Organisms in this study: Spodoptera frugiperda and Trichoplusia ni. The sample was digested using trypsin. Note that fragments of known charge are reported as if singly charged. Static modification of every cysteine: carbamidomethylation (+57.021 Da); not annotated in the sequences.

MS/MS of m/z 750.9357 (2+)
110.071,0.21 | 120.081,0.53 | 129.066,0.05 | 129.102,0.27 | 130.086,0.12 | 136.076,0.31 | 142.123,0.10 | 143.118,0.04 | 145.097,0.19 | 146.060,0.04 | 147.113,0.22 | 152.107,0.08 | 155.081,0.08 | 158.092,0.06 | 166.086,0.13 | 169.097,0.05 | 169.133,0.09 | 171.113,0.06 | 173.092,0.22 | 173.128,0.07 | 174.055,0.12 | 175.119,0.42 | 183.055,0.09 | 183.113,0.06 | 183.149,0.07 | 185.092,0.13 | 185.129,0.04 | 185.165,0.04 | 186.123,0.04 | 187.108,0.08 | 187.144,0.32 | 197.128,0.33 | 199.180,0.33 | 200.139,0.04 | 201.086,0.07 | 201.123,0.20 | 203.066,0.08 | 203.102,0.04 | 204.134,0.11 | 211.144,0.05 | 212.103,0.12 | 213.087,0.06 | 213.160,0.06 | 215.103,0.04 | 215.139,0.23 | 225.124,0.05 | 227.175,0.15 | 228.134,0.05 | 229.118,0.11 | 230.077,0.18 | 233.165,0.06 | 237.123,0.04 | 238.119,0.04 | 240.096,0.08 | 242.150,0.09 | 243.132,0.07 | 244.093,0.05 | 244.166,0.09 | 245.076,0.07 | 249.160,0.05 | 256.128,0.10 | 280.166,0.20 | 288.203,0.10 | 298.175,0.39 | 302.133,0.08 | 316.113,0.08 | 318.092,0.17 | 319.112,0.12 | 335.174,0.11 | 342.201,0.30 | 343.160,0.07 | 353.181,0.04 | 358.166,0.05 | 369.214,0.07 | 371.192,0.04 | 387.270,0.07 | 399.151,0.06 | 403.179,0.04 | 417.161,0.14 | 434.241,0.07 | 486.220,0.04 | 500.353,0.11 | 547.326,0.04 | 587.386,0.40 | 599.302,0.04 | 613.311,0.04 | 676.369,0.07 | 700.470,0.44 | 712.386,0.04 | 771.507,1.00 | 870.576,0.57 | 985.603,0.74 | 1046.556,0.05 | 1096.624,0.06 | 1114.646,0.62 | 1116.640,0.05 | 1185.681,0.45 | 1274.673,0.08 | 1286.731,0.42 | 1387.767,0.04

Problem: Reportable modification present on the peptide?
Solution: No, none to report.

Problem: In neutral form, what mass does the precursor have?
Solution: The calculation (m/z − 1.00728) × 2 returns 1499.857 Da.

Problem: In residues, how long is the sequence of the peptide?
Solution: Peptide length = 14 residues.

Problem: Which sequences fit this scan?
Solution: LTTAEDVALSLVLR, high

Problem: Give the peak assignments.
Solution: 143.118 is internal-VA-CO, 145.097 is internal-TA-CO, 155.081 is internal-TA-H2O, 158.092 is y(1)-NH3, 171.113 is internal-VA, 173.092 is internal-TA, 173.128 is internal-LS-CO, 175.119 is y(1), 183.113 is internal-LS-H2O, 185.092 is internal-TT-H2O, 185.129 is internal-AL, 185.165 is internal-LV-CO, 187.108 is internal-DV-CO, 187.144 is a(2), 197.128 is b(2)-H2O, 201.086 is internal-AE, 201.123 is internal-LS, 203.102 is internal-TT, 213.160 is internal-LV, 215.103 is internal-DV, 215.139 is b(2), 245.076 is internal-ED, 288.203 is y(2), 298.175 is b(3)-H2O, 302.133 is internal-TAE, 316.113 is internal-AED, 369.214 is b(4)-H2O, 387.270 is y(3), 403.179 is internal-TTAE, 417.161 is internal-TAED, 500.353 is y(4), 587.386 is y(5), 700.470 is y(6), 771.507 is y(7), 870.576 is y(8), 985.603 is y(9), 1096.624 is y(10)-H2O, 1114.646 is y(10), 1185.681 is y(11), 1286.731 is y(12), 1387.767 is y(13)

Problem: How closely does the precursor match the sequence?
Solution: The deviation from the calculated m/z of 750.9352 is +0.6 ppm.

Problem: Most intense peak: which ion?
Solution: That's y(7) at m/z 771.507, in other words the last 7 residues (ALSLVLR), charge 1+.

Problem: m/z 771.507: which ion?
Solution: The signal at m/z 771.507 corresponds to y(7), namely the last 7 residues (ALSLVLR), charge 1+.